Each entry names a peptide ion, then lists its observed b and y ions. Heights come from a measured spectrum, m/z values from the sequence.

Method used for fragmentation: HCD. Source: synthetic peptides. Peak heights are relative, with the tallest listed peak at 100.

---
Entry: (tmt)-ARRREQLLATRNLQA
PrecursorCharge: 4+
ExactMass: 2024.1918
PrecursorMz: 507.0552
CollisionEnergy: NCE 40
mz_array: [218.11, 229.16, 257.18, 300.19, 301.21, 307.21, 342.88, 380.57, 385.26, 418.26, 441.94, 475.63, 513.81, 527.66, 565.67, 570.35, 603.37, 702.39, 712.94, 773.43, 886.51, 999.59]
intensity_array: [7, 12, 100, 9, 5, 9, 25, 32, 53, 23, 25, 16, 16, 40, 65, 12, 77, 32, 12, 47, 23, 9]
assignment: ["y2+", "b2++", "b4+++", "b5+++", "b1+", "b3++", "b6+++", "b7+++", "b4++", "b8+++", "b9+++", "b10+++", "b6++", "b11+++", "b12+++", "b7++", "b13+++", "y6+", "b10++", "y7+", "y8+", "y9+"]

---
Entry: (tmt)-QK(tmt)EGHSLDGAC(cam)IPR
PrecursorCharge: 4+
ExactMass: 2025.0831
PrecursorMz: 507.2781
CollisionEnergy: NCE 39
mz_array: [175.12, 272.17, 273.15, 346.87, 358.25, 375.89, 385.26, 413.58, 422.77, 451.28, 451.92, 470.93, 494.61, 519.81, 545.29, 563.32, 616.32, 618.00, 619.87, 673.35, 677.38, 705.89, 741.41, 788.37, 901.46, 988.49]
intensity_array: [14, 28, 2, 37, 6, 34, 12, 2, 26, 100, 18, 12, 3, 46, 26, 23, 8, 2, 2, 37, 7, 5, 3, 33, 5, 4]
assignment: ["y1+", "y2+", "y4++", "b5+++", "b2++", "b6+++", "y3+", "b7+++", "b3++", "b4++", "b8+++", "b9+++", "b10+++", "b5++", "y4+", "b6++", "y5+", "b13+++", "b7++", "y6+", "b8++", "b9++", "b10++", "y7+", "y8+", "y9+"]

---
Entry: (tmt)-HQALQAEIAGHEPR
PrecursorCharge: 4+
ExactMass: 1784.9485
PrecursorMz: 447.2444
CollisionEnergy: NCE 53
mz_array: [175.12, 184.12, 248.15, 269.64, 272.17, 283.67, 298.15, 340.21, 367.23, 401.21, 404.24, 495.29, 538.27, 566.32, 595.29, 666.33, 679.41, 779.42, 807.47]
intensity_array: [40, 19, 42, 6, 79, 19, 3, 2, 100, 5, 2, 35, 2, 24, 9, 11, 7, 2, 1]
assignment: ["y1+", "b1++", "b2++", "y4++", "y2+", "b3++", "y5++", "b4++", "b1+", "y3+", "b5++", "b2+", "y4+", "b3+", "y5+", "y6+", "b4+", "y7+", "b5+"]

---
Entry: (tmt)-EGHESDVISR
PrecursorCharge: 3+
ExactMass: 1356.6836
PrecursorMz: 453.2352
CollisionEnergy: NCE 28
mz_array: [175.12, 262.15, 277.15, 341.67, 359.21, 375.24, 385.19, 403.21, 416.23, 442.70, 471.74, 474.30, 492.24, 500.25, 548.78, 553.29, 589.33, 592.29, 676.36, 682.34, 805.41, 884.39]
intensity_array: [31, 21, 100, 79, 8, 42, 36, 1, 36, 91, 3, 45, 16, 5, 2, 58, 41, 3, 92, 3, 44, 3]
assignment: ["y1+", "y2+", "b3++", "b4++", "b1+", "y3+", "b5++", "y7++", "b2+", "b6++", "y8++", "y4+", "b7++", "y9++", "b8++", "b3+", "y5+", "b9++", "y6+", "b4+", "y7+", "b6+"]

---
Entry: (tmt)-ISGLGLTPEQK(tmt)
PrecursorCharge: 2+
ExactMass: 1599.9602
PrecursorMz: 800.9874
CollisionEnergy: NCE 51
mz_array: [343.25, 376.28, 430.29, 487.31, 504.33, 600.39, 633.38, 657.41, 730.43, 770.50, 831.48, 871.55]
intensity_array: [74, 32, 68, 100, 20, 49, 7, 79, 16, 9, 2, 2]
assignment: ["b1+", "y1+", "b2+", "b3+", "y2+", "b4+", "y3+", "b5+", "y4+", "b6+", "y5+", "b7+"]

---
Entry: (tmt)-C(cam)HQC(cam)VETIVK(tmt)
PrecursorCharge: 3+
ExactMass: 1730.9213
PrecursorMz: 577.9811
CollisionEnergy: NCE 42
mz_array: [264.13, 328.16, 376.28, 390.20, 408.18, 457.71, 475.34, 522.23, 527.26, 572.76, 588.43, 655.32, 689.48, 815.35, 818.52, 914.42, 1043.46, 1077.62]
intensity_array: [18, 96, 90, 38, 73, 12, 100, 11, 84, 2, 28, 35, 29, 7, 18, 2, 2, 1]
assignment: ["b2++", "b3++", "y1+", "b1+", "b4++", "b5++", "y2+", "b6++", "b2+", "b7++", "y3+", "b3+", "y4+", "b4+", "y5+", "b5+", "b6+", "y7+"]

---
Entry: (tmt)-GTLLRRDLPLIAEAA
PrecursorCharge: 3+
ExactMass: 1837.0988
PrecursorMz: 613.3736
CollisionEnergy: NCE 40
mz_array: [161.09, 385.76, 463.81, 521.32, 577.86, 626.39, 682.93, 739.47, 770.51, 774.99, 839.51]
intensity_array: [46, 4, 15, 40, 15, 25, 100, 43, 7, 26, 14]
assignment: ["y2+", "b5++", "b6++", "b7++", "b8++", "b9++", "b10++", "b11++", "b5+", "b12++", "b13++"]

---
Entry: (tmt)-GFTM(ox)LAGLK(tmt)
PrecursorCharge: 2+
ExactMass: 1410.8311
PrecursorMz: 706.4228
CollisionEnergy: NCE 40
mz_array: [287.19, 376.28, 434.26, 489.36, 535.31, 546.38, 617.42, 682.34, 730.50, 795.43, 866.46, 877.54, 923.49, 1036.57]
intensity_array: [60, 100, 58, 26, 69, 93, 78, 13, 37, 6, 5, 2, 6, 4]
assignment: ["b1+", "y1+", "b2+", "y2+", "b3+", "y3+", "y4+", "b4+", "y5+", "b5+", "b6+", "y6+", "b7+", "b8+"]

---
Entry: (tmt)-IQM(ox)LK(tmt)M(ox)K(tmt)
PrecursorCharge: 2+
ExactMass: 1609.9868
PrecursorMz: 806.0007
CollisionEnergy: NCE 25
mz_array: [343.25, 376.28, 471.31, 523.31, 544.85, 618.35, 634.88, 880.57, 993.65, 1088.69, 1140.69, 1235.73, 1268.75]
intensity_array: [100, 32, 41, 31, 14, 38, 62, 18, 29, 22, 34, 24, 81]
assignment: ["b1+", "y1+", "b2+", "y2+", "b5++", "b3+", "y6++", "y3+", "y4+", "b5+", "y5+", "b6+", "y6+"]

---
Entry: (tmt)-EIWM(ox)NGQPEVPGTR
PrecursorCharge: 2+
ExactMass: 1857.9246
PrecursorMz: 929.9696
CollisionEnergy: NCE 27
mz_array: [175.12, 359.21, 430.24, 472.30, 529.31, 658.38, 755.40, 805.41, 940.48, 1054.53, 1104.53, 1201.59, 1330.63, 1387.64, 1429.70, 1500.73]
intensity_array: [17, 50, 100, 58, 58, 33, 67, 8, 17, 25, 42, 8, 17, 17, 33, 8]
assignment: ["y1+", "b1+", "y4+", "b2+", "y5+", "b3+", "y7+", "b4+", "y9+", "y10+", "b7+", "b8+", "b9+", "y12+", "b10+", "y13+"]

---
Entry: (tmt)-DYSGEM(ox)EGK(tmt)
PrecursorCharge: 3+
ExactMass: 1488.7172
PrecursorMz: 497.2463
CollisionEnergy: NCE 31
mz_array: [355.19, 376.28, 433.30, 508.26, 562.34, 595.29, 652.31, 709.38, 781.36]
intensity_array: [25, 15, 100, 49, 73, 22, 26, 18, 46]
assignment: ["y4++", "y1+", "y2+", "b2+", "y3+", "b3+", "b4+", "y4+", "b5+"]

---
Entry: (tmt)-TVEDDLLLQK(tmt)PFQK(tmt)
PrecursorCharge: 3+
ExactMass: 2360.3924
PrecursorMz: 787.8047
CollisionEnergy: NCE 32
mz_array: [331.22, 376.28, 430.29, 504.33, 553.36, 559.33, 617.39, 651.40, 673.93, 730.47, 748.46, 787.02, 789.38, 807.48, 844.53, 902.04, 902.47, 929.54, 966.56, 993.57, 1015.55, 1016.10, 1105.71, 1128.64, 1233.77, 1256.69, 1346.86]
intensity_array: [13, 16, 6, 10, 19, 10, 16, 6, 19, 10, 100, 35, 35, 100, 23, 6, 19, 6, 13, 10, 19, 16, 10, 13, 6, 6, 3]
assignment: ["b1+", "y1+", "b2+", "y2+", "y5++", "b3+", "y6++", "y3+", "y7++", "y8++", "y4+", "y9++", "b5+", "b10++", "y10++", "y11++", "b6+", "b12++", "y12++", "b13++", "b7+", "y13++", "y5+", "b8+", "y6+", "b9+", "y7+"]

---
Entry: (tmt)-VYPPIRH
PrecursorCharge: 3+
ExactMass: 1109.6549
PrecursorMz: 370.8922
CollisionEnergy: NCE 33
mz_array: [156.08, 261.66, 310.19, 312.18, 329.24, 425.26, 492.30, 522.31, 619.37]
intensity_array: [9, 4, 5, 8, 96, 13, 100, 81, 9]
assignment: ["y1+", "y4++", "y5++", "y2+", "b1+", "y3+", "b2+", "y4+", "y5+"]

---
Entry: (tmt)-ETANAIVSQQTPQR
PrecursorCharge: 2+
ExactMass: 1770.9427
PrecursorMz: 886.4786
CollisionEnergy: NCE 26
mz_array: [175.12, 359.21, 400.23, 460.26, 501.28, 531.30, 629.34, 645.34, 716.38, 757.40, 829.46, 844.43, 928.53, 943.50, 1015.56, 1056.58, 1127.62, 1143.62, 1241.66, 1271.68, 1312.70, 1372.73, 1413.74, 1597.84]
intensity_array: [28, 100, 60, 42, 26, 57, 17, 53, 69, 19, 98, 87, 84, 88, 20, 44, 26, 14, 40, 17, 30, 51, 55, 10]
assignment: ["y1+", "b1+", "y3+", "b2+", "y4+", "b3+", "y5+", "b4+", "b5+", "y6+", "b6+", "y7+", "b7+", "y8+", "b8+", "y9+", "y10+", "b9+", "y11+", "b10+", "y12+", "b11+", "y13+", "b13+"]